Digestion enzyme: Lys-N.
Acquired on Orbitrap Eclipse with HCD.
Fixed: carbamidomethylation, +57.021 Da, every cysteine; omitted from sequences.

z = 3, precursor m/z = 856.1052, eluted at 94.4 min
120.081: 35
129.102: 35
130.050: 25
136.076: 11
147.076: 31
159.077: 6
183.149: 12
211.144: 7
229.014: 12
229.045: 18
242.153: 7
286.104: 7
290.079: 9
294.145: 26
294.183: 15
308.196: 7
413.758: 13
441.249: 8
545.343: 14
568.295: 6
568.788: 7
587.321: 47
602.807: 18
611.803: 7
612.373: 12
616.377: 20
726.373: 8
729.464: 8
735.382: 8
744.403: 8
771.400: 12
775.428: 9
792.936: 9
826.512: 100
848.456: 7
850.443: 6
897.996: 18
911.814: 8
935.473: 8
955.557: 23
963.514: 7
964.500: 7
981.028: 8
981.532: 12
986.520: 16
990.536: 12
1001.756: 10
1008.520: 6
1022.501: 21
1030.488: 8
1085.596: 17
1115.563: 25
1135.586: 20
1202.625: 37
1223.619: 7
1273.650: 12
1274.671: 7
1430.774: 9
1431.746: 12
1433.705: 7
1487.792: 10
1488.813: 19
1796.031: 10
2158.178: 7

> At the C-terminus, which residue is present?
Alanine, i.e. A.

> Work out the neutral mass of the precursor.
2565.294 Da [(m/z − 1.00728) × 3].

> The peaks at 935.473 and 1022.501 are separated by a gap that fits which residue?
The match is serine (S): gap 87.028, residue mass 87.032.

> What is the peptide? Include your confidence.
KLQLEYCSLSAASCEPLASVLRA, probability 99%

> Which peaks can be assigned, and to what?
545.343 (y5), 616.377 (y6), 729.464 (y7), 826.512 (y8), 413.758 (y8^2), 955.557 (y9), 1202.625 (y11), 1273.650 (y12), 1431.746 (y14), 612.373 (b5), 775.428 (b6), 935.473 (b7), 1022.501 (b8), 1135.586 (b9), 568.295 (b9^2), 611.803 (b10^2), 726.373 (b13^2), 602.807 (b10-H2O^2), 1433.705 (b13-H2O), 850.443 (prec-NH3^3), 136.076 (imm. Y)
Likely interfering peptide: KVSVTAREDVPTFGPPLPSPPVFQ [z=3] - 147.076 (y1), 294.145 (y2), 587.321 (y5), 771.400 (y7), 1085.596 (b10), 1430.774 (b13), 1487.792 (b14)